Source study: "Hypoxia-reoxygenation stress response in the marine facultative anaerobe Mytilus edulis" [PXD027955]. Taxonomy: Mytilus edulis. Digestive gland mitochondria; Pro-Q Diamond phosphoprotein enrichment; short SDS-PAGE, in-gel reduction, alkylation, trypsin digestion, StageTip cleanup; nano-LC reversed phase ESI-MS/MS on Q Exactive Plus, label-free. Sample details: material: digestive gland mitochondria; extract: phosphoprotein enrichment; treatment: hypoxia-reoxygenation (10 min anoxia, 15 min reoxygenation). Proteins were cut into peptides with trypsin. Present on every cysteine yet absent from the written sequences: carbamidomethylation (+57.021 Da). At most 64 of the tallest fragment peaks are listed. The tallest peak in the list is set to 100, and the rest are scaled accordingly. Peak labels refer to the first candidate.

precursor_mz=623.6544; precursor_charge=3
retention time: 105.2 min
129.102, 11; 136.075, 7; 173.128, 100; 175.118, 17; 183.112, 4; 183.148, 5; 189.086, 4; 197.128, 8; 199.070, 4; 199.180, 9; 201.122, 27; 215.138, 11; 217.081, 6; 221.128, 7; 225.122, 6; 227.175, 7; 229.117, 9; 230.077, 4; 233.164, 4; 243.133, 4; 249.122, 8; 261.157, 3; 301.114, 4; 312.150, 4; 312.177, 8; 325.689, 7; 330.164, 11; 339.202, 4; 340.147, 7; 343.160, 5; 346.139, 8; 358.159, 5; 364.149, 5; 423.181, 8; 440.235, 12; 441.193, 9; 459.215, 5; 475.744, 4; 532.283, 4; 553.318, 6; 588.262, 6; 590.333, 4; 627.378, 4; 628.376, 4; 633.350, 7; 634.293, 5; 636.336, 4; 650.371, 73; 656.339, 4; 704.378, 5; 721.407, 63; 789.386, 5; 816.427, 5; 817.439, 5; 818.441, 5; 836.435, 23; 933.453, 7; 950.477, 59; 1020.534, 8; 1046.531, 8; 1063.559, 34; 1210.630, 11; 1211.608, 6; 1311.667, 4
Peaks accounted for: y1 +R (175.118), y2 +H (312.177), y3 +Q (440.235), y4 +I (553.318), y5 +P (650.371), y5++ (325.689), y6 +A (721.407), y7 +D (836.435), y8 +N (950.477), y8++ (475.744), y9 +L (1063.559), y9++ (532.283), y10 +F (1210.630), y11 +T (1311.667), y11++ (656.339), b2 +TV (201.122), b3 +E (330.164), y5-NH3 (633.350), y6-NH3 (704.378), y8-NH3 (933.453), y9-NH3 (1046.531), b2-H2O (183.112), a2 (173.128), internal-DT-CO (189.086), internal-DT-H2O (199.070), internal-EL-CO (215.138), internal-DT (217.081), internal-TF-CO (221.128), internal-EL-H2O (225.122), internal-VE (229.117), internal-ND (230.077), internal-FL-CO (233.164), internal-EL (243.133), internal-TF (249.122), internal-FL (261.157), internal-NDA (301.114), internal-PIQ (339.202), internal-ELD-H2O (340.147), internal-LND (343.160), internal-DTF-H2O (346.139), internal-ELD (358.159), internal-DTF (364.149)
Candidates:
* TVELDTFLNDAPIQHR [0.99]
Chemical formula: C82H129N23O27
Calculated monoisotopic mass: 1867.9428 Da
Error: -0.8 ppm
Explained intensity: 82%
Backbone bonds with an ion: 13 of 15
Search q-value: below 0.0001
From protein: GSN (MEDL_30727, A0A8S3SFA1)
Protein positions: 176-191
Organism: Mytilus edulis
Observed mass: 1867.941 Da
Residues the ladder does not order: T1-V2, L4-D5